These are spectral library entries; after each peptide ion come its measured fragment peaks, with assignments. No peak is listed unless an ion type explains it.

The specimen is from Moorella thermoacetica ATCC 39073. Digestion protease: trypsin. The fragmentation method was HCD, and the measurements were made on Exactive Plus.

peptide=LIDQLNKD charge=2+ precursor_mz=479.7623
84.045|3 <imm Q-NH3>
84.081|9 <imm K-NH3>
86.097|100 <imm L/I>
199.180|53 <a2>
201.123|5 <ID-CO internal>
227.175|9 <b2>
229.117|3 <ID internal>
243.145|6 <NK internal>
244.092|13 <DQ internal>
262.139|6 <y2>
357.176|5 <IDQ internal>
359.156|2 <y3-NH3>
376.182|8 <y3>
489.266|4 <y4>
600.299|3 <y5-NH3>
617.321|3 <y5>
715.323|4 <y6-NH3>
732.351|15 <y6>
845.431|3 <y7>
Estimated confidence: firm, 99%

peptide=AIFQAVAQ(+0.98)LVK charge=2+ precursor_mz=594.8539
84.045|5 <imm Q-NH3>
84.081|9 <imm K-NH3>
86.097|100 <imm L/I>
120.081|50 <imm F>
129.102|14 <y1-H2O>
147.113|9 <y1>
157.133|38 <a2>
185.128|18 <b2>
276.133|17 <FQ internal>
359.265|5 <y3>
559.346|7 <y5>
658.413|9 <y6>
729.453|22 <y7>
840.483|6 <y8-NH3>
857.511|6 <y8>
1004.577|9 <y9>
Estimated confidence: firm, 98%

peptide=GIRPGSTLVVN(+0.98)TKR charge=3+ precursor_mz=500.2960
175.119|52 <y1>
202.634|18 <y3++>
260.148|8 <y4++>
303.213|10 <y2>
309.682|15 <y5++>
327.213|10 <b3>
382.724|10 <b8-H2O++>
391.729|16 <b8++>
404.261|61 <y3>
502.262|9 <y4-NH3>
519.289|92 <y4>
568.320|9 <b6>
618.357|100 <y5>
641.375|13 <a7>
651.357|29 <b7-H2O>
669.367|69 <b7>
717.425|35 <y6>
754.458|30 <a8>
782.451|88 <b8>
853.526|18 <a9>
881.519|33 <b9>
Estimated confidence: firm, 99%